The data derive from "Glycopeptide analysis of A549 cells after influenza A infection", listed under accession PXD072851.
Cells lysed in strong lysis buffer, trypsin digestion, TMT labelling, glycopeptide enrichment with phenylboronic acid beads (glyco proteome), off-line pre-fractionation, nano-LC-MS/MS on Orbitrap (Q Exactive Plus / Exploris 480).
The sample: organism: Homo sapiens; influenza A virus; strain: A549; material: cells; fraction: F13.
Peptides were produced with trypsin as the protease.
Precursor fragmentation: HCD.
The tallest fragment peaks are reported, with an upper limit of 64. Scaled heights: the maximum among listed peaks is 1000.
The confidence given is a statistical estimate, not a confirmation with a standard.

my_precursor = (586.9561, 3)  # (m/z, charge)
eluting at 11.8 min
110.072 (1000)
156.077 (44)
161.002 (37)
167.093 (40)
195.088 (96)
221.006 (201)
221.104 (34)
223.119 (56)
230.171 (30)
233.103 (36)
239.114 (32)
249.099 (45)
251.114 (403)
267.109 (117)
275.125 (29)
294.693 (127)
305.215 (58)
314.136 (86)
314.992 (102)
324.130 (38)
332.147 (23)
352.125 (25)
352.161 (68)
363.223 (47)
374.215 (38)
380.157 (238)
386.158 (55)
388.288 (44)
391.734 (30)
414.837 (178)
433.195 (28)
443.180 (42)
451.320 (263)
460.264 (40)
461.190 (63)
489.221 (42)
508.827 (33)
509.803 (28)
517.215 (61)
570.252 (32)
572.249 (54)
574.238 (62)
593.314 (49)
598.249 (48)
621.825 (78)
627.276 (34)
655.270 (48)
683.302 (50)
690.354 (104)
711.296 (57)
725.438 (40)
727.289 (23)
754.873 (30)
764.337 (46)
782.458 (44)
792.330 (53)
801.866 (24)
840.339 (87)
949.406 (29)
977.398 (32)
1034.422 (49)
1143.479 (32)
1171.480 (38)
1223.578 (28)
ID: [Acetyl]-AHEHGHEHGHHK[TMTpro] (firm, 99%)
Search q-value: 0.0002
Protein: NADH dehydrogenase [ubiquinone] 1 beta subcomplex subunit 3 (NDUFB3, O43676)
Location: 2-13
Species: Homo sapiens
Neutral mass: 1757.846 Da
Order taken from the database: A1-H2
Labelled peaks:
110.072 (1000) "Imm-H"
156.077 (44) "?"
161.002 (37) "?"
167.093 (40) "int HG-CO"
195.088 (96) "int HG"
221.006 (201) "?"
221.104 (34) "?"
223.119 (56) "a2"
230.171 (30) "?"
233.103 (36) "b2-H2O"
239.114 (32) "int HE-CO"
249.099 (45) "int HE-H2O"
251.114 (403) "b2"
267.109 (117) "int HE"
275.125 (29) "int HH"
294.693 (127) "y2++"
305.215 (58) "whole tag"
314.136 (86) "?"
314.992 (102) "?"
324.130 (38) "int EHG"
332.147 (23) "int HGH"
352.125 (25) "?"
352.161 (68) "a3"
363.223 (47) "y3++"
374.215 (38) "?"
380.157 (238) "b3"
386.158 (55) "?"
388.288 (44) "?"
391.734 (30) "y4++"
414.837 (178) "?"
433.195 (28) "?"
443.180 (42) "?"
451.320 (263) "y1"
460.264 (40) "y5++"
461.190 (63) "int HEHG"
489.221 (42) "a4"
508.827 (33) "?"
509.803 (28) "?"
517.215 (61) "b4"
570.252 (32) "?"
572.249 (54) "?"
574.238 (62) "b5"
593.314 (49) "y7++"
598.249 (48) "?"
621.825 (78) "y8++"
627.276 (34) "?"
655.270 (48) "?"
683.302 (50) "a6"
690.354 (104) "y9++"
711.296 (57) "b6"
725.438 (40) "y3"
727.289 (23) "?"
754.873 (30) "y10++"
764.337 (46) "?"
782.458 (44) "y4"
792.330 (53) "?"
801.866 (24) "?"
840.339 (87) "b7"
949.406 (29) "a8"
977.398 (32) "b8"
1034.422 (49) "b9"
1143.479 (32) "a10"
1171.480 (38) "b10"
1223.578 (28) "?"